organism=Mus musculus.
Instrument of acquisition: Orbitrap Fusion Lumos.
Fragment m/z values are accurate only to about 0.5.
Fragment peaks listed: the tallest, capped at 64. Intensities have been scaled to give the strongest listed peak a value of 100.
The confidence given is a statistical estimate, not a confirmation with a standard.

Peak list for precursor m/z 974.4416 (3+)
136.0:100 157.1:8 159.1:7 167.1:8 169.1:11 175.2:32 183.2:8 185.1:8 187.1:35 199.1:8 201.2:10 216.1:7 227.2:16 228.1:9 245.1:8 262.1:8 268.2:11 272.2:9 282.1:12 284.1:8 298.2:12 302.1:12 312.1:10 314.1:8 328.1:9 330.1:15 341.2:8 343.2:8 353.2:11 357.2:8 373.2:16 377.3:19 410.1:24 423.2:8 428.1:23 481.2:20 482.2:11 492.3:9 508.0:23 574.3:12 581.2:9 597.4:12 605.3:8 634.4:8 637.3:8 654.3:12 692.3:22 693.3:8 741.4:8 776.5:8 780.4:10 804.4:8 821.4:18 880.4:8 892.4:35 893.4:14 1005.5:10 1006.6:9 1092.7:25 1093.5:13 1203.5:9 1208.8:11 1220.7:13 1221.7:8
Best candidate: APLAQPES[+79.9663]PTASAGEDVQSLAESLDSDR, probability 80% or APLAQPESPTAS[+79.9663]AGEDVQSLAESLDSDR, probability 10% or APLAQPESPT[+79.9663]ASAGEDVQSLAESLDSDR, probability 5%
Protein: OTU domain-containing protein 7A (Otud7a, Q8R554)
Location: 454-481
Annotated peaks (first sequence): 175.2: y1, 377.3: y3, 492.3: y4, 605.3: y5, 692.3: y6, 821.4: y7, 892.4: y8, 1005.5: y9, 1092.7: y10, 1220.7: y11, 169.1: b2, 282.1: b3, 353.2: b4, 481.2: b5, 157.1: y1-H2O, 272.2: y2-H2O, 804.4: y7-NH3, 776.5: b8-H3PO4, 1203.5: y11-NH3 or b13-H3PO4, 693.3: y6 M+1, 893.4: y8 M+1, 1093.5: y10 M+1, 1221.7: y11 M+1